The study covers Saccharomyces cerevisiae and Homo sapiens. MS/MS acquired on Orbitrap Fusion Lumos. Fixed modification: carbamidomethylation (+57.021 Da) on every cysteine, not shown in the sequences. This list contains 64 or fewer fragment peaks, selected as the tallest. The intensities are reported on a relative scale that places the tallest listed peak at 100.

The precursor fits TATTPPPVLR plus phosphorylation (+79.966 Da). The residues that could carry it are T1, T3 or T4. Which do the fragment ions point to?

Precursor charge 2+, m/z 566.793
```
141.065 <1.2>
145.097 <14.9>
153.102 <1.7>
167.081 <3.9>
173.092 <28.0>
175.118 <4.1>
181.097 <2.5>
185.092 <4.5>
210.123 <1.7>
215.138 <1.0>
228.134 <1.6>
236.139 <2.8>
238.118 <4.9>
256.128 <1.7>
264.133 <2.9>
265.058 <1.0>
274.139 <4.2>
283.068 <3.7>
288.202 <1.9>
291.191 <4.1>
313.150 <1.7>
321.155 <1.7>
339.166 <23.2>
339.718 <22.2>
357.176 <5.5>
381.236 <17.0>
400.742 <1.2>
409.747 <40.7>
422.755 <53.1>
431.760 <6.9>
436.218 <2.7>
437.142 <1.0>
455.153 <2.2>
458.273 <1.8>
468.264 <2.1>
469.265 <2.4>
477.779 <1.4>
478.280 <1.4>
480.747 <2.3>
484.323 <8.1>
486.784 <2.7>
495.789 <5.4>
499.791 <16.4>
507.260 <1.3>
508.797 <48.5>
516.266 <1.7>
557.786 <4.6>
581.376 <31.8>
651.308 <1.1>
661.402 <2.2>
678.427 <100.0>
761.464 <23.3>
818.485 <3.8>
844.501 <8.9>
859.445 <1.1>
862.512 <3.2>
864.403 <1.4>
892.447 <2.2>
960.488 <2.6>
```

Ion(s) b3 at 274.139 and y7 at 859.445: match for T4, no match for T3. Placement on T4 fits b2 at 173.092, b3 at 274.139 and y8 at 960.488; placement on T1 does not. The site turns out to be T4: TATT(ph)PPPVLR.

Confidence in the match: firm, 99%
What each peak is: [(175.118, "y1"), (288.202, "y2"), (484.323, "y4"), (581.376, "y5"), (291.191, "y5 2+"), (678.427, "y6"), (339.718, "y6 2+"), (859.445, "y7"), (960.488, "y8"), (480.747, "y8 2+"), (516.266, "y9 2+"), (173.092, "b2"), (274.139, "b3"), (455.153, "b4"), (661.402, "y6-NH3"), (761.464, "y7-H3PO4"), (381.236, "y7-H3PO4 2+"), (862.512, "y8-H3PO4"), (431.760, "y8-H3PO4 2+"), (507.260, "y9-H2O 2+"), (256.128, "b3-H2O"), (357.176, "b4-H3PO4"), (437.142, "b4-H2O"), (145.097, "a2"), (557.786, "p-H2O 2+"), (265.058, "TT(ph)-H2O internal"), (283.068, "TT(ph) internal")]